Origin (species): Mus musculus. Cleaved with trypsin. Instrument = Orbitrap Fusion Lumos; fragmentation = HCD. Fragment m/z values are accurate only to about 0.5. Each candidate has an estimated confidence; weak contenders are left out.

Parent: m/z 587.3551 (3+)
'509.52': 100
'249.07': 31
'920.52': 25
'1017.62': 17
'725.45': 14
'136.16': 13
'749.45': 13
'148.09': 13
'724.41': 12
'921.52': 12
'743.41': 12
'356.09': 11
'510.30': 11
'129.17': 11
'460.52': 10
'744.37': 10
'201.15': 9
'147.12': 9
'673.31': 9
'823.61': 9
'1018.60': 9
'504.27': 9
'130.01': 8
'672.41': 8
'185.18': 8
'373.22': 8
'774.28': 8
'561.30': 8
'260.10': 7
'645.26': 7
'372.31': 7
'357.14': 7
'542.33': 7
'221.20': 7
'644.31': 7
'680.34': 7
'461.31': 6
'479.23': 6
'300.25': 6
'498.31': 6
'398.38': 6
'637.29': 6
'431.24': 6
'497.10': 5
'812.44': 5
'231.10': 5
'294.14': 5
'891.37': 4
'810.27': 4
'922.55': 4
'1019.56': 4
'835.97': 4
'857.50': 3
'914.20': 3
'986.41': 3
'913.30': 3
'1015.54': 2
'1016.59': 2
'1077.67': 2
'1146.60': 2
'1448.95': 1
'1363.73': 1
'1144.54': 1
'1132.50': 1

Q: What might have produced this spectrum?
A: QMLVSLAPPVLTLHLK
Probability: 99%
Other contenders: none in contention

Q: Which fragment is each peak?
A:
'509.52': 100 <y(9)++>
'249.07': 31 <unassigned>
'920.52': 25 <y(8)+>
'1017.62': 17 <y(9)+>
'725.45': 14 <b(7)-H2O+>
'136.16': 13 <unassigned>
'749.45': 13 <unassigned>
'148.09': 13 <unassigned>
'724.41': 12 <y(6)+>
'921.52': 12 <y(8)+ isotope>
'743.41': 12 <b(7)+>
'356.09': 11 <b(3)-NH3+>
'510.30': 11 <y(4)+>
'129.17': 11 <y(1)-H2O+>
'460.52': 10 <b(9)-H2O++ or y(8)++>
'744.37': 10 <unassigned>
'201.15': 9 <unassigned>
'147.12': 9 <y(1)+>
'673.31': 9 <b(13)-H2O++>
'823.61': 9 <y(7)+>
'1018.60': 9 <unassigned>
'504.27': 9 <unassigned>
'130.01': 8 <unassigned>
'672.41': 8 <b(6)+>
'185.18': 8 <unassigned>
'373.22': 8 <b(3)+>
'774.28': 8 <unassigned>
'561.30': 8 <unassigned>
'260.10': 7 <unassigned>
'645.26': 7 <unassigned>
'372.31': 7 <unassigned>
'357.14': 7 <unassigned>
'542.33': 7 <b(5)-NH3+>
'221.20': 7 <unassigned>
'644.31': 7 <unassigned>
'680.34': 7 <unassigned>
'461.31': 6 <unassigned>
'479.23': 6 <unassigned>
'300.25': 6 <unassigned>
'498.31': 6 <unassigned>
'398.38': 6 <unassigned>
'637.29': 6 <unassigned>
'431.24': 6 <unassigned>
'497.10': 5 <unassigned>
'812.44': 5 <unassigned>
'231.10': 5 <unassigned>
'294.14': 5 <unassigned>
'891.37': 4 <unassigned>
'810.27': 4 <unassigned>
'922.55': 4 <unassigned>
'1019.56': 4 <unassigned>
'835.97': 4 <unassigned>
'857.50': 3 <unassigned>
'914.20': 3 <unassigned>
'986.41': 3 <unassigned>
'913.30': 3 <unassigned>
'1015.54': 2 <unassigned>
'1016.59': 2 <unassigned>
'1077.67': 2 <unassigned>
'1146.60': 2 <unassigned>
'1448.95': 1 <unassigned>
'1363.73': 1 <b(13)+>
'1144.54': 1 <unassigned>
'1132.50': 1 <unassigned>

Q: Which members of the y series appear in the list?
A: y1, y4, y6, y7, y8 and y9.

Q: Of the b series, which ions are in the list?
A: b3, b6, b7 and b13.